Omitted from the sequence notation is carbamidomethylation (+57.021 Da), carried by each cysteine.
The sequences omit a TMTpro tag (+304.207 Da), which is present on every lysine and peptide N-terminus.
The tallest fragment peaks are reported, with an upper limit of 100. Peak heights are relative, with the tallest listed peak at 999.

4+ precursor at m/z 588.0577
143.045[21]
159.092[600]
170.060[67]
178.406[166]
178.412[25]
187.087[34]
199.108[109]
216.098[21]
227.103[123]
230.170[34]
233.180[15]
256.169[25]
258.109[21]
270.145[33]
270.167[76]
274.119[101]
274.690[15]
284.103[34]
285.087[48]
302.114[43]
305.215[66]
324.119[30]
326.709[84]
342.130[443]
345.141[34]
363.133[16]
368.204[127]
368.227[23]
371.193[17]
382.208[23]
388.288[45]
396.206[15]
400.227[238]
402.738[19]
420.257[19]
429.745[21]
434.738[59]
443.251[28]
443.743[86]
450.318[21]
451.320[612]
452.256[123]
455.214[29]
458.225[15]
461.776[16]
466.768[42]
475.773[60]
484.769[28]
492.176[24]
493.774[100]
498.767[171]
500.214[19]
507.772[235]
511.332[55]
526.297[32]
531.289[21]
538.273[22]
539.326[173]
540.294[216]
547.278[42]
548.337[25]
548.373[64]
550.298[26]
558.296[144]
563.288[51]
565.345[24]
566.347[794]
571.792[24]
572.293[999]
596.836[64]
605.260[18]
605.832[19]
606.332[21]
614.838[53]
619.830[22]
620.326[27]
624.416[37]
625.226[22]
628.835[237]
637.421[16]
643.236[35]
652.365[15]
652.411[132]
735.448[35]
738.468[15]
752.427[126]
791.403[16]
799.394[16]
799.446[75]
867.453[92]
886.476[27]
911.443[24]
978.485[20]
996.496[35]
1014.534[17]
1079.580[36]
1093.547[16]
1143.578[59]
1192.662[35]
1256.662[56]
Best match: PHLM(+15.99)SQELPEDWDK (very strong)
Mods: oxidation on M4; Chemical formula: C92[13C]14H163N21[15N]4O32S; Monoisotopic mass: 2348.1968 Da; Intensity explained: 77%; Cleavages seen: 12 of 13; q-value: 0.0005; Organism: Homo sapiens; Order taken from the database: P1-H2
Peaks accounted for:
m/z 159.092: immonium W
m/z 199.108: int(PE-CO)
m/z 216.098: int(SQ)
m/z 227.103: int(PE)
m/z 258.109: int(QE)
m/z 270.167: b(2)^2
m/z 274.119: int(DW-CO)
m/z 302.114: int(DW)
m/z 305.215: intact tag
m/z 324.119: int(PED-H2O)
m/z 326.709: b(3)^2
m/z 342.130: int(PED)
m/z 345.141: int(SQE)
m/z 363.133: int(M(+15.99)SQ)
m/z 368.204: y(3)-NH3^2
m/z 371.193: int(QEL)
m/z 400.227: b(4)^2
m/z 434.738: b(5)-H2O^2
m/z 443.743: b(5)^2
m/z 451.320: y(1)
m/z 455.214: int(LPED)
m/z 458.225: int(SQEL)
m/z 492.176: int(M(+15.99)SQE)
m/z 498.767: b(6)-H2O^2
m/z 507.772: b(6)^2
m/z 511.332: a(2)
m/z 538.273: y(6)-H2O^2
m/z 539.326: b(2)
m/z 547.278: y(6)^2
m/z 548.337: y(2)-H2O
m/z 563.288: b(7)-H2O^2
m/z 566.347: y(2)
m/z 572.293: b(7)^2
m/z 619.830: b(8)-H2O^2
m/z 620.326: b(8)-NH3^2
m/z 624.416: a(3)
m/z 628.835: b(8)^2
m/z 643.236: int(PEDWD)
m/z 652.411: b(3)
m/z 735.448: b(4)-CH4SO
m/z 752.427: y(3)
m/z 799.394: b(11)^2
m/z 799.446: b(4)
m/z 867.453: y(4)
m/z 886.476: b(5)
m/z 978.485: y(5)-H2O
m/z 996.496: y(5)
m/z 1014.534: b(6)
m/z 1079.580: b(7)-CH4SO
m/z 1093.547: y(6)
m/z 1143.578: b(7)
m/z 1192.662: b(8)-CH4SO
m/z 1256.662: b(8)

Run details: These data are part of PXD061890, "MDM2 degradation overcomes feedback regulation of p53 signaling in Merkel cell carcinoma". Sample: Homo sapiens. Proteins were digested with trypsin. Mass spectrometer: Orbitrap Fusion Lumos. Fragmentation method: HCD.